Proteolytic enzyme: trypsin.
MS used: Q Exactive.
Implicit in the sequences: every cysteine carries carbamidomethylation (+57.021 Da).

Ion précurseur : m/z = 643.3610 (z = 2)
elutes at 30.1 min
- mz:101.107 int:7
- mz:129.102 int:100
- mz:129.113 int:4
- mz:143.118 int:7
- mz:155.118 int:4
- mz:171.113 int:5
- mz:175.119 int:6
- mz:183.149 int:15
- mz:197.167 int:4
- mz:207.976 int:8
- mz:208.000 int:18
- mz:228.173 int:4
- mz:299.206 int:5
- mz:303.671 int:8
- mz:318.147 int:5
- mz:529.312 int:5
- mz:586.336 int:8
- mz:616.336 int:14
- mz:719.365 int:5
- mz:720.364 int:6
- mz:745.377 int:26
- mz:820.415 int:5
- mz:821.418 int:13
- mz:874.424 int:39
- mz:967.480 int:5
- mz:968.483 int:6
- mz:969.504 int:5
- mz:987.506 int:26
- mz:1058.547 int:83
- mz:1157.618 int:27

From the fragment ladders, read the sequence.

A neutral mass of 1284.707 Da follows from the precursor at m/z 643.3610 with charge 2+.

y series, reading in from the C-terminus, initial value water plus a proton (19.018):
y1 175.119: +156.101 = R
y 529.312: +354.193 = a gap that this step does not resolve
y 616.336: +87.024 = S
y 745.377: +129.041 = E
y 874.424: +129.047 = E
y 987.506: +113.082 = L/I
y 1058.547: +71.041 = A
y 1157.618: +99.071 = V
How far from the last y ion to MH+? 128.10 = K

b series from the N-terminal end, starting value H+ (1.007):
b2 228.173: +227.166 = a gap that fits K + V (order open)
b3 299.206: +71.033 = A

Reading, N- to C-terminus: KVALEES[354.193]R (unresolved stretches are given as masses). Read L as L or I.

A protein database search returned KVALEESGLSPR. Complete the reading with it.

Gap 354.193 -> GLSP (354.190)
Whole peptide: calculated 1284.704 Da, measured 1284.707.

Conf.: secure
Peak assignments: [(175.119, "y1"), (529.312, "y5"), (616.336, "y6"), (745.377, "y7"), (874.424, "y8"), (987.506, "y9"), (1058.547, "y10"), (1157.618, "y11"), (228.173, "b2"), (299.206, "b3"), (969.504, "y9-H2O"), (101.107, "a1"), (143.118, "internal VA-CO"), (171.113, "internal VA"), (129.113, "R immonium")]